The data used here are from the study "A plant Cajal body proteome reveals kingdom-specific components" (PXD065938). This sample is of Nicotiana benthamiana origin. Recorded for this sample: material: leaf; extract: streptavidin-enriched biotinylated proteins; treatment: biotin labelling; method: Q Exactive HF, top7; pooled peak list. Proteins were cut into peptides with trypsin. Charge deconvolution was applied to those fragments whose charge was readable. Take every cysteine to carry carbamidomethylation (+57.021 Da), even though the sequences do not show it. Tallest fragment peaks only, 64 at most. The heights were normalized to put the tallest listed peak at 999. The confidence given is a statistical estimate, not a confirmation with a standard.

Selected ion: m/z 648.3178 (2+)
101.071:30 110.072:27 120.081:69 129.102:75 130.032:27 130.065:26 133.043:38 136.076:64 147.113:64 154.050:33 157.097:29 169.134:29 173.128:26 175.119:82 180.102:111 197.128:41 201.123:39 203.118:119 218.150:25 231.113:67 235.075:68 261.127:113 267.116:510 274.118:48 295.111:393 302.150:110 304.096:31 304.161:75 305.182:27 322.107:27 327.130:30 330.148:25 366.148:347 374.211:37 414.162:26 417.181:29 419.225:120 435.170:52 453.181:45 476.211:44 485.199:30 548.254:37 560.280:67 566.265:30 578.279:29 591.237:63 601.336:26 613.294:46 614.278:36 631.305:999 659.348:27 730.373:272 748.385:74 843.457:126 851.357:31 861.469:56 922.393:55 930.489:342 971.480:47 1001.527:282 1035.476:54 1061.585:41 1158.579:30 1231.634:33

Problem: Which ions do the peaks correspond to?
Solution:
mz,ion
120.08,imm. F
129.10,y1-H2O
147.11,y1
169.13,internal VP-CO
197.13,internal VP
201.12,y2-NH3
218.15,y2
231.11,b2-CH4SO
267.12,a2
295.11,b2
302.15,b3-CH4SO
305.18,y3
327.13,internal PDN
366.15,b3
414.16,internal PDNS
419.23,y4
435.17,b4-H2O
453.18,b4
485.20,internal PDNSA
548.25,b5-H2O
566.27,b5
601.34,b6-CH4SO
613.29,y6-H2O
614.28,y6-NH3
631.31,y6
730.37,y7
843.46,y8
930.49,y9
1001.53,y10

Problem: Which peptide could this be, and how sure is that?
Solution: M[Oxidation]FASLVPDNSAK
Match confidence: 99%

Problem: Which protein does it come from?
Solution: ALG-2 interacting protein X-like (LOC104236280, A0A1U7XC76, Nicotiana sylvestris), residues 369 to 380 (shared; other genes: 6).